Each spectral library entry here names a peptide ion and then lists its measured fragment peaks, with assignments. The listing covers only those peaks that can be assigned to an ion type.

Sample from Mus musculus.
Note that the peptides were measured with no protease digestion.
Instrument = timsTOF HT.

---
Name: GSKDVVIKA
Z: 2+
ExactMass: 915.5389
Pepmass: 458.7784
peak_mz: [331.233,386.746,388.188,427.254,430.303,469.240,487.254,529.374,558.324,586.323,626.388,644.400,699.407]
i: [0.17,0.27,0.20,0.14,0.21,0.44,0.69,0.25,0.19,1.00,0.18,0.44,0.92]
ion: ["y3","y7²⁺","b4","DVVI internal","y4","b5-H2O","b5","y5","a6","b6","y6-H2O","y6","b7"]
Reliability: confident